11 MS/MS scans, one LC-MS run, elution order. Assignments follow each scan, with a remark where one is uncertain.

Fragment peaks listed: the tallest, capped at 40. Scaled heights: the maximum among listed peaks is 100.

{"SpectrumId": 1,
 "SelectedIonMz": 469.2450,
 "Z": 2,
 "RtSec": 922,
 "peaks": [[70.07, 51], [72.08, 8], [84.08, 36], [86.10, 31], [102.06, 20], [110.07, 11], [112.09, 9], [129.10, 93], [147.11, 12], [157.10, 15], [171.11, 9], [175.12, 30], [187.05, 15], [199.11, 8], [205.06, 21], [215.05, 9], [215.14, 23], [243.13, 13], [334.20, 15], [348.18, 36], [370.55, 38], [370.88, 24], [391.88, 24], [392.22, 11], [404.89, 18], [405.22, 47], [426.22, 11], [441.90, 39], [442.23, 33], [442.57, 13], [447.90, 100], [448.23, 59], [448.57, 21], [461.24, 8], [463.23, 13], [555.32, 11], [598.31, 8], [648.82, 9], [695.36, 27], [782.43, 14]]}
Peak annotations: {"175.12": "y_1 +R", "598.31": "y_5", "695.36": "y_6 +P", "348.18": "y_6^2", "243.13": "b_2 +LE", "215.14": "a_2", "70.07": "P immonium", "86.10": "L/I immonium", "102.06": "E immonium", "110.07": "H immonium", "112.09": "R-17 immonium"}
Peptide: LEPTQGHR
P(correct): 0.40
Could also be: something unlisted (0.60)

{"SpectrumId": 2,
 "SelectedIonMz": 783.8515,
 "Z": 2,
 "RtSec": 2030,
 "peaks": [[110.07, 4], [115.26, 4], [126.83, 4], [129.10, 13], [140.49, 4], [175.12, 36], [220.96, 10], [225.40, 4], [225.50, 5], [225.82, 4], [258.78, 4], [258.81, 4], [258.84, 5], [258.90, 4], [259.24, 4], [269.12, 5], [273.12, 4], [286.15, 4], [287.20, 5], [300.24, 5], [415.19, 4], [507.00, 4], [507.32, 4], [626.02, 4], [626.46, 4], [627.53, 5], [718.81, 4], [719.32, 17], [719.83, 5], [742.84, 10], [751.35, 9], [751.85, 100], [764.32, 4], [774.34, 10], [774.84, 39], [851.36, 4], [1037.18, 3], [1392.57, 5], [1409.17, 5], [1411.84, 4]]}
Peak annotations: no assignments
Peptide: not identified

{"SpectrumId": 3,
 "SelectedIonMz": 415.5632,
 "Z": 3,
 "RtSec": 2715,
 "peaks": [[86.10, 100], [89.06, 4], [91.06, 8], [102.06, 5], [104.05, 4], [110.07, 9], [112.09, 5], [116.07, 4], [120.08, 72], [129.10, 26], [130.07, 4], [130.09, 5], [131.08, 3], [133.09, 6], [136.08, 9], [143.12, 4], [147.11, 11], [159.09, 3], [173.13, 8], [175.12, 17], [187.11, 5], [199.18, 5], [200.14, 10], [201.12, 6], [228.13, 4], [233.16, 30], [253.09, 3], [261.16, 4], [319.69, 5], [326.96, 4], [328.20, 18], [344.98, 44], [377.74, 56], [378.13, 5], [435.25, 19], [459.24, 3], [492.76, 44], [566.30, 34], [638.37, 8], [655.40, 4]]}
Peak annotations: {"175.12": "y_1 +R", "655.40": "y_5", "328.20": "y_5^2", "377.74": "y_6^2 +V", "435.25": "y_7^2 +D", "492.76": "y_8^2 +D", "566.30": "y_9^2 +F", "261.16": "b_2 +LF", "638.37": "y_5-17", "319.69": "y_5-17^2", "233.16": "a_2", "200.14": "int. QV-28", "228.13": "int. QV", "378.13": "int. FDD", "86.10": "L/I immonium", "112.09": "R-17 immonium", "120.08": "F immonium"}
Peptide: LFDDVPQVRR
P(correct): 0.95

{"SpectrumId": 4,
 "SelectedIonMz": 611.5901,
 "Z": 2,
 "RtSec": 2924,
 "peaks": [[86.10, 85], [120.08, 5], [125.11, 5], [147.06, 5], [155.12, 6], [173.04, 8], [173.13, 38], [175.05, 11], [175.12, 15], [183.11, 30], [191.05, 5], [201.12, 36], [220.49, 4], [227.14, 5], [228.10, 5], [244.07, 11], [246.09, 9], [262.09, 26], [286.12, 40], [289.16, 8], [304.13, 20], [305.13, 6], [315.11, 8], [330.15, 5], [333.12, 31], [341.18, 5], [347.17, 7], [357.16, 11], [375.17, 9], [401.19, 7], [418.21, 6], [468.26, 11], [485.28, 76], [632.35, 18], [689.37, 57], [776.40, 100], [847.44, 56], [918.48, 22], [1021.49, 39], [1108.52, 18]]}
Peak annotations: no assignments
Peptide: none found

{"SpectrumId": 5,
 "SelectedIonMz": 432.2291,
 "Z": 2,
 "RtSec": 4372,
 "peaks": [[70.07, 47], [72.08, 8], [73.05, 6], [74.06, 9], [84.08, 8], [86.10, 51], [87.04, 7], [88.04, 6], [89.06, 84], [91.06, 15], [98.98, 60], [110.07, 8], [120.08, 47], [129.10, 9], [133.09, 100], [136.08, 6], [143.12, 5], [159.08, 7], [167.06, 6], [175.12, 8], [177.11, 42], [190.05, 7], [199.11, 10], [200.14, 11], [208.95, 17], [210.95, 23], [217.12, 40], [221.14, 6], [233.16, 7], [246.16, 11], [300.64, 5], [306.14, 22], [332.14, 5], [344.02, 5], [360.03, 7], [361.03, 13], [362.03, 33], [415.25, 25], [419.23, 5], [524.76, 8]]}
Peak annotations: no assignments
Peptide: unknown

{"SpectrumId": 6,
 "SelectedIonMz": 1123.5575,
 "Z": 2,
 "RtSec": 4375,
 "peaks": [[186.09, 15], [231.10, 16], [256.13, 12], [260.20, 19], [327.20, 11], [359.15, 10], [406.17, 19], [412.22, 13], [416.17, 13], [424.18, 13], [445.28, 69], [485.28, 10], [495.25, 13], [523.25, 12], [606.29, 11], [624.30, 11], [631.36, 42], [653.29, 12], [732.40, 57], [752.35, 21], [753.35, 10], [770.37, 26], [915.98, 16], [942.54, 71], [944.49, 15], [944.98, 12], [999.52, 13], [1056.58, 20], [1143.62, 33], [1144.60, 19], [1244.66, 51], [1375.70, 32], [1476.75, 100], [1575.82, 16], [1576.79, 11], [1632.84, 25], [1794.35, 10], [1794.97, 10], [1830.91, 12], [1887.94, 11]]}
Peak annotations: no assignments
Peptide: none found

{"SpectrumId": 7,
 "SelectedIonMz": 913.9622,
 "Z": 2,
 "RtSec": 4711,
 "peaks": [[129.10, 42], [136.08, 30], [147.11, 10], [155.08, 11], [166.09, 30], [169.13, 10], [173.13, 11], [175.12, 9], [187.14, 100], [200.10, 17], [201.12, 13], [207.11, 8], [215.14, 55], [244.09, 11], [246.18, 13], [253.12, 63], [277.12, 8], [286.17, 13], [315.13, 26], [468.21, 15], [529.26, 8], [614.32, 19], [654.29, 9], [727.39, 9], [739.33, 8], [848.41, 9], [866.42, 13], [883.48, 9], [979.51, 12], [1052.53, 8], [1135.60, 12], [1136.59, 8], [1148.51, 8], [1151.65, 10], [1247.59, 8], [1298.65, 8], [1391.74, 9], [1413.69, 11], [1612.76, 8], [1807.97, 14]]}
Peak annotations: {"175.12": "y_1 +R", "866.42": "y_7", "1052.53": "y_9 +SV", "215.14": "b_2 +LT", "848.41": "y_7-18", "187.14": "a_2", "136.08": "Y immonium"}
Peptide: LTLGNEFSVNNGYSRR
P(correct): 0.70
Could also be: something unlisted (0.30)

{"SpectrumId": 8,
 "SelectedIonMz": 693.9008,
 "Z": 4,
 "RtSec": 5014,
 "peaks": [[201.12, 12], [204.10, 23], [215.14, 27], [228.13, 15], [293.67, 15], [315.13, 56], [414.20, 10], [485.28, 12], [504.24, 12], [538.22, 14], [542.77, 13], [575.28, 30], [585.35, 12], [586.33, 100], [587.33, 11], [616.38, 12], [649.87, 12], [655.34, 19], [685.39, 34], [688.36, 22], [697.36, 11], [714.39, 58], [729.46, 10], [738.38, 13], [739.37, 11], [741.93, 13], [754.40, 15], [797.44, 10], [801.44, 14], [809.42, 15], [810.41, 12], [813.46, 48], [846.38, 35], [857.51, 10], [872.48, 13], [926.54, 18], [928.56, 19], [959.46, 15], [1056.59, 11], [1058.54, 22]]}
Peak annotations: no assignments
Peptide: unidentified

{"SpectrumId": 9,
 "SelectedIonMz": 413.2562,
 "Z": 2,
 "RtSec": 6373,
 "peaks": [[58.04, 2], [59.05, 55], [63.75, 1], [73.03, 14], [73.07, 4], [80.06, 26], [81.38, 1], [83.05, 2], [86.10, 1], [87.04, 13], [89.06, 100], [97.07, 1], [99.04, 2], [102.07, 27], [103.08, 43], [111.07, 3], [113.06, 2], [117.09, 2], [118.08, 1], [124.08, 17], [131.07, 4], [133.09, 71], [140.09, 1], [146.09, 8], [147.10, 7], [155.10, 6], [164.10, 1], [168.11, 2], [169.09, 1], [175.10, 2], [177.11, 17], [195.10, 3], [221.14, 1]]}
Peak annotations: no assignments
Peptide: no peptide assigned

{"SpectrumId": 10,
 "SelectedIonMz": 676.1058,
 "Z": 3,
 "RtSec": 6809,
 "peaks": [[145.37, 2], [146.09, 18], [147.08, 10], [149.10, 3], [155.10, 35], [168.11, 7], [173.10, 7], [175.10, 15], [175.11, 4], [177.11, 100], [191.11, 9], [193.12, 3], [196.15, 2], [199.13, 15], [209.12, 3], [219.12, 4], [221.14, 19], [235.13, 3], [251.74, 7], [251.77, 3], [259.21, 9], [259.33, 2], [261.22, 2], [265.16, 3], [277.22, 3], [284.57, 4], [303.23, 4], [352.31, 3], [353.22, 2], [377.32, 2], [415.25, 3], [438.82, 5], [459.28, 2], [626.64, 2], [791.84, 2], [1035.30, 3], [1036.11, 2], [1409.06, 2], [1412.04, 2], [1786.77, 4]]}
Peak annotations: no assignments
Peptide: none found

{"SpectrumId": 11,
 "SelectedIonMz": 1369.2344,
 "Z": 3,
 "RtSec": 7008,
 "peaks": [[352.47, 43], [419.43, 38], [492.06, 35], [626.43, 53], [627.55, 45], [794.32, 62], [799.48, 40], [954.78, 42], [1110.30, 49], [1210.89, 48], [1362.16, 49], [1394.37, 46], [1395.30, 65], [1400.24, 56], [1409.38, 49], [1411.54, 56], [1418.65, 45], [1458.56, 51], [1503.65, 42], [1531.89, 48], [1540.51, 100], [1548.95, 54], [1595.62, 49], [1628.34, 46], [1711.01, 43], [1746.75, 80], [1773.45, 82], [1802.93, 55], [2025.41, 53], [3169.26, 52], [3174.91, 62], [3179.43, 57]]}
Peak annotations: no assignments
Peptide: no peptide assigned

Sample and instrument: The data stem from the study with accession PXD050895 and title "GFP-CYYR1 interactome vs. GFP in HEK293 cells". Derived from Homo sapiens. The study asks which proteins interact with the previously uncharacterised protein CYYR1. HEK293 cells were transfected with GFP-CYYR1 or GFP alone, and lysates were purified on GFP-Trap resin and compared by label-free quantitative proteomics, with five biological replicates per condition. Sample conditions: strain: HEK293; material: cell lysate; extract: GFP-Trap affinity pull-down. The protein sample was treated with trypsin for digestion. Note that the data were acquired on Q Exactive HF-X with HCD fragmentation.